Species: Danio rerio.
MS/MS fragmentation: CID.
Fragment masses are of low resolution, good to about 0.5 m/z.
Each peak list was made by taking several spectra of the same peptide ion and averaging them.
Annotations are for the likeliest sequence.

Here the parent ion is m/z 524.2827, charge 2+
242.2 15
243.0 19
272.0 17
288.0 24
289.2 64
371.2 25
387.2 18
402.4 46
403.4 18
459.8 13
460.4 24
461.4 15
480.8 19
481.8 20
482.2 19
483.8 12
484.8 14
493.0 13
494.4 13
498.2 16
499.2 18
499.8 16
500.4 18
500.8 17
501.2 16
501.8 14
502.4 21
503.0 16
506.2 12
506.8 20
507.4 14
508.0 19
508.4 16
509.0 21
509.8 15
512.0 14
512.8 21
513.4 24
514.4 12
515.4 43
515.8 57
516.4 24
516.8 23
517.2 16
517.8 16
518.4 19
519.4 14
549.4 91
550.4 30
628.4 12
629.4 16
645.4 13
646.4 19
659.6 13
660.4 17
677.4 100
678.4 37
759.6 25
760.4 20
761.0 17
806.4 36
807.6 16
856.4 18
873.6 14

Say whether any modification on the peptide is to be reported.
No, there is none to report.

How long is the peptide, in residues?
It has 9 residues.

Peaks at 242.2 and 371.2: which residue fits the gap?
A residue mass of 129.0, that of glutamate (E), matches the observed gap of 129.0.

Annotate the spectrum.
| m/z | ion |
|---|---|
| 242.2 | b3 |
| 289.2 | y2 |
| 371.2 | b4 |
| 402.4 | y3 |
| 403.4 | y3 iso1 |
| 515.4 | parent-H2O^2+ |
| 549.4 | y4 |
| 550.4 | y4 iso1 |
| 628.4 | b6-H2O |
| 646.4 | b6 |
| 660.4 | y5-NH3 |
| 677.4 | y5 |
| 678.4 | y5 iso1 |
| 806.4 | y6 |
| 807.6 | y6 iso1 |

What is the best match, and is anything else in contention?
* AGLEQFINR	99%

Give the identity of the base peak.
m/z 677.4: y5, the last 5 residues (QFINR), charge 1+.

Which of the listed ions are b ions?
b3, b4 and b6.